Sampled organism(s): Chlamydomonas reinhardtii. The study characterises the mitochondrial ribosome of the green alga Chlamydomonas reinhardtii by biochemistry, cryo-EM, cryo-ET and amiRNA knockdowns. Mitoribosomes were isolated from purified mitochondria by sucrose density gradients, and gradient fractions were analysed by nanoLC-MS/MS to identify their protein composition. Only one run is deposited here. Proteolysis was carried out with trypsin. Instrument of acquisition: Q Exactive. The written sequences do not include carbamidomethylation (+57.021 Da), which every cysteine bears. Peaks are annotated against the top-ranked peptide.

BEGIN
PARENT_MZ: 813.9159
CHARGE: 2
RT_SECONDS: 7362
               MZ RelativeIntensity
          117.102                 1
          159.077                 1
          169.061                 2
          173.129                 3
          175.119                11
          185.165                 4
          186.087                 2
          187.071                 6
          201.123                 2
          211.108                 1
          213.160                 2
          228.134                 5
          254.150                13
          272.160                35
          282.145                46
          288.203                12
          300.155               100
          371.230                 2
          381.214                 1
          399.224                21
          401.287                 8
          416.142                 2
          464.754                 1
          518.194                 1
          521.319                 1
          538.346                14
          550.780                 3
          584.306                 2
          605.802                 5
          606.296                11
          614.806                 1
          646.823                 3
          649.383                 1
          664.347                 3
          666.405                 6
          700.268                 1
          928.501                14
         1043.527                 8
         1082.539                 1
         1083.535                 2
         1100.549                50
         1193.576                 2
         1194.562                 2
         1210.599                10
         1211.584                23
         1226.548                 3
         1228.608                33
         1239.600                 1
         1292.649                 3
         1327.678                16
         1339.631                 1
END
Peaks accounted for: y1 +R = 175.119, y2 +L = 288.203, y3 +I = 401.287, y4 +H = 538.346, y5 +Q = 666.405, y7 +DF = 928.501, y7++ = 464.754, y8 +D = 1043.527, y9 +G = 1100.549, y9++ = 550.780, y10 +Q = 1228.608, y10++ = 614.806, y11 +V = 1327.678, y11++ = 664.347, b2 +(+42.01)-GS = 187.071, b3 +L = 300.155, b4 +V = 399.224, b6 +QG = 584.306, b11 = 1226.548, b12 +I = 1339.631, y4-NH3 = 521.319, y5-NH3 = 649.383, y9-H2O = 1082.539, y10-H2O = 1210.599, y10-NH3 = 1211.584, y10-H2O++ = 605.802, y10-NH3++ = 606.296, b2-H2O = 169.061, b3-H2O = 282.145, b4-H2O = 381.214, a2 = 159.077, a3 = 272.160, a4 = 371.230, int SL-CO = 173.129, int LV-CO = 185.165, int QG = 186.087, int SL = 201.123, int LV = 213.160, int VQ = 228.134, int QGDD = 416.142
Sequence: (+42.01)-GSLVQGDDFQHILR
Conf.: 99%
Next best: none in contention
PTMs: acetylation on the N-terminus; Molecular formula: C71H111N21O23; Calculated mass: 1625.8162 Da; Error: +0.7 ppm; Bond coverage: 11 of 13; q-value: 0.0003; Measured neutral mass: 1625.817 Da